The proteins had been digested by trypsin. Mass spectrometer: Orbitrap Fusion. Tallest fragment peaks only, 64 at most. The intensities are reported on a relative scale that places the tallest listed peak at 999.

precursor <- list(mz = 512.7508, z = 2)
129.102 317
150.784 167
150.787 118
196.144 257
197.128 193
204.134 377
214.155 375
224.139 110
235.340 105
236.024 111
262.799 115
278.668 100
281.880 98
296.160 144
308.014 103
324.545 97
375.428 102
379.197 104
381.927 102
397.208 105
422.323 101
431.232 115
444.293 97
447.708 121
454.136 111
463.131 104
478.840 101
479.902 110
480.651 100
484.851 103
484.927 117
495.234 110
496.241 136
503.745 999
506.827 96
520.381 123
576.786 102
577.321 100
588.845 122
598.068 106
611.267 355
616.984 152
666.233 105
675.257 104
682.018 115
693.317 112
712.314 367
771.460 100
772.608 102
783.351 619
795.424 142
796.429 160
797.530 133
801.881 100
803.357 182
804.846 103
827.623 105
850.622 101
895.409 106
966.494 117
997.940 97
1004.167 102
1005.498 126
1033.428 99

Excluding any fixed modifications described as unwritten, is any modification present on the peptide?
No, nothing to report.

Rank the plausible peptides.
QIATDYEGK, 99%

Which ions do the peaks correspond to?
204.134 -> y_2 +GK, 496.241 -> y_4 +YE, 611.267 -> y_5 +D, 712.314 -> y_6 +T, 783.351 -> y_7 +A, 129.102 -> y_1-H2O, 224.139 -> b_2-H2O, 296.160 -> b_3-NH3, 397.208 -> b_4-NH3, 803.357 -> b_7-H2O, 214.155 -> a_2, 503.745 -> p-H2O^2

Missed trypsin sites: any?
Zero missed sites.

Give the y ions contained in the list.
y2, y4, y5, y6 and y7.

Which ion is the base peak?
The ion p-H2O^2 gives the peak at m/z 503.745; it corresponds to the whole peptide after loss of water.

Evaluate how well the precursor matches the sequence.
The calculated m/z equals 512.7509; accordingly, the error equals -0.2 ppm.